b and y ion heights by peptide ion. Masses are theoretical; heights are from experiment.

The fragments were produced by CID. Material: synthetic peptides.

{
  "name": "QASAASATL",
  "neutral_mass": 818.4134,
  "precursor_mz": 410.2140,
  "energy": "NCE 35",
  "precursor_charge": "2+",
  "peaks": {"132.102": [21, "y1"],"200.103": [1, "b2"],"233.150": [28, "y2"],"287.135": [2, "b3"],"304.187": [16, "y3"],"358.172": [1, "b4"],"391.219": [12, "y4"],"429.209": [13, "b5"],"462.256": [2, "y5"],"516.241": [23, "b6"],"533.293": [2, "y6"],"587.278": [40, "b7"],"688.326": [100, "b8"],"691.362": [1, "y8"]}
}

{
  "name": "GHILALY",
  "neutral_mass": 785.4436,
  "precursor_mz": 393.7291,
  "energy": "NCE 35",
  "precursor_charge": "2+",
  "peaks": {"182.081": [52, "y1"],"295.165": [6, "y2"],"303.192": [2, "b6 2+"],"366.202": [2, "y3"],"421.256": [2, "b4"],"492.293": [8, "b5"],"605.377": [100, "b6"]}
}

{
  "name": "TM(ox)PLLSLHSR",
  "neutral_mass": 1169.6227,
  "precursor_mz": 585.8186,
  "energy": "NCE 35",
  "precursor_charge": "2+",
  "peaks": {"249.090": [13, "b2"],"262.151": [3, "y2"],"399.210": [5, "y3"],"455.247": [5, "b8 2+"],"459.227": [5, "b4"],"461.777": [58, "y8 2+"],"498.763": [2, "b9 2+"],"512.294": [4, "y4"],"535.295": [4, "y9 2+"],"572.311": [6, "b5"],"599.326": [17, "y5"],"659.343": [1, "b6"],"712.410": [16, "y6"],"825.494": [3, "y7"],"909.486": [2, "b8"],"922.547": [100, "y8"]}
}